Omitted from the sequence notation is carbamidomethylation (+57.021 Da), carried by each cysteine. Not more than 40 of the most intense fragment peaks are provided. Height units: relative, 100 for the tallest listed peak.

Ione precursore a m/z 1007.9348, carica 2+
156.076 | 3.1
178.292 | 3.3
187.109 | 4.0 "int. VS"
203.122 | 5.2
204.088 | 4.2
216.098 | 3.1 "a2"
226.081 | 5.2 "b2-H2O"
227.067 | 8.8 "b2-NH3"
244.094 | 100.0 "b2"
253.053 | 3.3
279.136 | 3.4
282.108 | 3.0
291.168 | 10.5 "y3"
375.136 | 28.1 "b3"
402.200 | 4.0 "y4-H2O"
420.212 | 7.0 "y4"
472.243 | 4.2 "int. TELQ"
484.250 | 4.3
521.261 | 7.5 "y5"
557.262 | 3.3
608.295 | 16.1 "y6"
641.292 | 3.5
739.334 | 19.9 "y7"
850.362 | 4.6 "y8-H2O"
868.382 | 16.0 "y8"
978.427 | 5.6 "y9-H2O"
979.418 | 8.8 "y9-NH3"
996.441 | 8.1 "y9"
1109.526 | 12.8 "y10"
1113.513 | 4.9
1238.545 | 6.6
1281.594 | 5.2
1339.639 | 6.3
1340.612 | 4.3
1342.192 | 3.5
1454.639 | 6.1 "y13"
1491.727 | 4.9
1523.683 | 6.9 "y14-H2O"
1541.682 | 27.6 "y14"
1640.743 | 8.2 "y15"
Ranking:
1. DQMVSDTELQEMSTEGSK (prob. 0.99)
Formula: C79H131N21O36S2 | Calculated mass: 2013.8507 Da | Mass error: +2.2 ppm | Matched intensity: 82% | Backbone bonds with an ion: 12 of 17 | Protein's organism: Zalophus californianus | Measured neutral mass: 2013.855 Da | Termini: one end was not made by the enzyme | Stretches of unproven order: D1-Q2, D6-E8, G16-K18

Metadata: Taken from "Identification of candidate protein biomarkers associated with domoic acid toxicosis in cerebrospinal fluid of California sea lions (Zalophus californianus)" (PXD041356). The sample is from Zalophus californianus. Conditions of this sample: material: cerebrospinal fluid; setting: stranded animals in rehabilitation, collected post-mortem. The protease used was trypsin. Acquisition instrument: Orbitrap Fusion Lumos.